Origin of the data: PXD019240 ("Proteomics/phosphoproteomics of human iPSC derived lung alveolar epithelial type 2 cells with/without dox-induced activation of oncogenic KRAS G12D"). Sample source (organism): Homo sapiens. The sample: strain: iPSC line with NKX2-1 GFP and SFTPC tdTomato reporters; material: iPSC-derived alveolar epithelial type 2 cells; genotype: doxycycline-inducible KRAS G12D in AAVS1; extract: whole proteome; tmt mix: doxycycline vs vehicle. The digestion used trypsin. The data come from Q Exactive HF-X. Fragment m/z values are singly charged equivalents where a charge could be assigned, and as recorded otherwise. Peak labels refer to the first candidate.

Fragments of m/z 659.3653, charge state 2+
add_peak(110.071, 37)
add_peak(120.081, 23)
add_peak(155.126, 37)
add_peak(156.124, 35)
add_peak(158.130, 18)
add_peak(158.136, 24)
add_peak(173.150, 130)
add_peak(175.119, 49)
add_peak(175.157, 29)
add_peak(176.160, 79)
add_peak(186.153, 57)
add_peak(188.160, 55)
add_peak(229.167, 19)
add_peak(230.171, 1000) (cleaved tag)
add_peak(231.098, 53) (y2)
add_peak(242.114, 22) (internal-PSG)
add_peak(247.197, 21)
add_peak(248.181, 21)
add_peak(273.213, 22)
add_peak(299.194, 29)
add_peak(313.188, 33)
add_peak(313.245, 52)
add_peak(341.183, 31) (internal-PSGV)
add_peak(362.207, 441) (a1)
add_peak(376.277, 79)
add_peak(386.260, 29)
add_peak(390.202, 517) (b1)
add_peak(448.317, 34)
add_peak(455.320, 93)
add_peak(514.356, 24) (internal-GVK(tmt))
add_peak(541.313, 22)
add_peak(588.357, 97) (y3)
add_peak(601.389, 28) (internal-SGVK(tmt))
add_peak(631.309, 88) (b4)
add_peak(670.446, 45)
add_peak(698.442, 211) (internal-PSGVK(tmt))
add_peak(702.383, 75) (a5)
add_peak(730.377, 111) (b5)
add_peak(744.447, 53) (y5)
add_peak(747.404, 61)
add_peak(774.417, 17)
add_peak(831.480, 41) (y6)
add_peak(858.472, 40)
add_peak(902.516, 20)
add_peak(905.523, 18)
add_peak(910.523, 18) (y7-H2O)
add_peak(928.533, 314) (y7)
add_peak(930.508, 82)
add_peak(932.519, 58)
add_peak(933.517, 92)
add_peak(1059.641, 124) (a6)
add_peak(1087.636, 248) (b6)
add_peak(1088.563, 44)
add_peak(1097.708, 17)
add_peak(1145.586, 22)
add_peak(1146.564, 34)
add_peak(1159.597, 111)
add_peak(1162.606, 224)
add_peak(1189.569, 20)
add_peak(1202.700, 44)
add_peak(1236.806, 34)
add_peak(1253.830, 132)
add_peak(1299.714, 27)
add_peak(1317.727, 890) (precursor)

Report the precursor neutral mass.
From (m/z − 1.00728) × 2 we get 1316.716 Da.

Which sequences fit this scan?
1) (tmt)-C(cam)PSGVK(tmt)PD	99%